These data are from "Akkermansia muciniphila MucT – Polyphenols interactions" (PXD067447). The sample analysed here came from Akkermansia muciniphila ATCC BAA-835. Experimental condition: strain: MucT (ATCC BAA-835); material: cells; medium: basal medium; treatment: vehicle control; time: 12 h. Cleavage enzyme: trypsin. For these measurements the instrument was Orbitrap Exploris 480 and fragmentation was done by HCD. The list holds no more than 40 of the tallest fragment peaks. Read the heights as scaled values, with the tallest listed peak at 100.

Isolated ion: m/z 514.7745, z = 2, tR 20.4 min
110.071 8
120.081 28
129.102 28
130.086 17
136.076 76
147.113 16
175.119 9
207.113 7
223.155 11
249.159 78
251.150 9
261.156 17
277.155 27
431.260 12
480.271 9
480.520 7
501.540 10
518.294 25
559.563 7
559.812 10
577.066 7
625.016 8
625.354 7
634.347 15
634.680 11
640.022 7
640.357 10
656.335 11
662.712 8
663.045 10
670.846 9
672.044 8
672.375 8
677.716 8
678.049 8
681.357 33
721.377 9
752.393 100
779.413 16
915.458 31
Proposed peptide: LYAYSGLNK
Confidence in the match: firm, 99%
Modified residues: none | Molecular formula: C48H73N11O14 | Intensity explained: 62% | Protein: alpha-L-fucosidase (Amuc_0010, B2UL68) | Residues: 313-321 | Protein's organism: Akkermansia muciniphila | Residues whose order the peaks leave open: G6-L7
Ion assignments:
110.071 8 ?
120.081 28 ?
129.102 28 y1-H2O
130.086 17 y1-NH3
136.076 76 imm. Y
147.113 16 y1
175.119 9 ?
207.113 7 ?
223.155 11 ?
249.159 78 a2
251.150 9 ?
261.156 17 y2
277.155 27 b2
431.260 12 y4
480.271 9 ?
480.520 7 ?
501.540 10 ?
518.294 25 y5
559.563 7 ?
559.812 10 ?
577.066 7 ?
625.016 8 ?
625.354 7 ?
634.347 15 ?
634.680 11 ?
640.022 7 ?
640.357 10 ?
656.335 11 ?
662.712 8 ?
663.045 10 ?
670.846 9 ?
672.044 8 ?
672.375 8 ?
677.716 8 ?
678.049 8 ?
681.357 33 y6
721.377 9 ?
752.393 100 y7
779.413 16 ?
915.458 31 y8